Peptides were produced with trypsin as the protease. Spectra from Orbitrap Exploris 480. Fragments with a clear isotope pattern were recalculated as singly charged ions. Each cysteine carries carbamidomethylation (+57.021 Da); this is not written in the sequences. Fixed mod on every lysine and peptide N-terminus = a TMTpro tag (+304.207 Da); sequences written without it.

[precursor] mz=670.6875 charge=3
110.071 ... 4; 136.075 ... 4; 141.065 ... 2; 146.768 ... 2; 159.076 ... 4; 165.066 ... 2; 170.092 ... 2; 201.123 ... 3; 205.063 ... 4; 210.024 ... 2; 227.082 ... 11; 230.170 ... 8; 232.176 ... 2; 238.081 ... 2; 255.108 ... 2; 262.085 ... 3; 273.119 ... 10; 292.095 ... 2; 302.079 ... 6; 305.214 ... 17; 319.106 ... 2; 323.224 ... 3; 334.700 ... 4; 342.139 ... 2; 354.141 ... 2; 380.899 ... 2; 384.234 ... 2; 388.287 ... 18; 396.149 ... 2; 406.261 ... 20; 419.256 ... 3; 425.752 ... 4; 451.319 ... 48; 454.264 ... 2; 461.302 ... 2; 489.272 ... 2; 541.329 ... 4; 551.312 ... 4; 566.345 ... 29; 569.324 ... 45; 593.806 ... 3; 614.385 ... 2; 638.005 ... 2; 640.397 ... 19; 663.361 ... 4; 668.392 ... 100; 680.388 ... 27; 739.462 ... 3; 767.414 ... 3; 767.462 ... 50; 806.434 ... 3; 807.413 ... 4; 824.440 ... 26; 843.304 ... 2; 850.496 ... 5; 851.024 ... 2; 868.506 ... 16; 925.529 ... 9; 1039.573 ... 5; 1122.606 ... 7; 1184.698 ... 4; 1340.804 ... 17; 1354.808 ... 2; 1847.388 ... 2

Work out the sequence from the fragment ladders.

Neutral precursor mass: 2009.041 Da, from m/z 670.6875 at charge 3+.

y series, read from the C-terminus, starting from water plus a proton (19.018):
y1 451.319: +432.301 = K(+304.21)
y2 566.345: +115.026 = D
y3 680.388: +114.043 = N
y4 767.414: +87.026 = S
y5 824.440: +57.026 = G
Remaining mass between the last y ion and MH+: 1185.61 = unidentified residues

The b ladder begins at 1.007 (a proton) and is read from the N-terminus:
b1 406.261: +405.254 = T with the terminal +304.21
b2 569.324: +163.063 = Y
b3 668.392: +99.068 = V
b4 767.462: +99.070 = V
b5 868.506: +101.044 = T
b6 925.529: +57.023 = G
b7 1039.573: +114.044 = N

Across the two ladders, b 1039.573 to the complement of y 824.440: 147.04 = M(+15.99)

The peptide TYVVTGNM[Oxidation]GSNDK is the match, with a theoretical mass of 2009.038 Da.

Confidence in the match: very high, 99%
Annotated peaks: Imm-Y at 136.075, int TG-H2O at 141.065, int TG at 159.076, int VT at 201.123, int M[Oxidation]G at 205.063, int TGN-H2O at 255.108, int NM[Oxidation] at 262.085, int TGN at 273.119, int M[Oxidation]GS at 292.095, intact tag at 305.214, int GNM[Oxidation] at 319.106, b1 at 406.261, y1 at 451.319, a2 at 541.329, b2-H2O at 551.312, y2 at 566.345, b2 at 569.324, a3 at 640.397, y3-NH3 at 663.361, b3 at 668.392, y3 at 680.388, a4 at 739.462, y4 at 767.414, b4 at 767.462, y5-H2O at 806.434, y5-NH3 at 807.413, y5 at 824.440, b5-H2O at 850.496, b5 at 868.506, b6 at 925.529, b7 at 1039.573, b8-CH4SO at 1122.606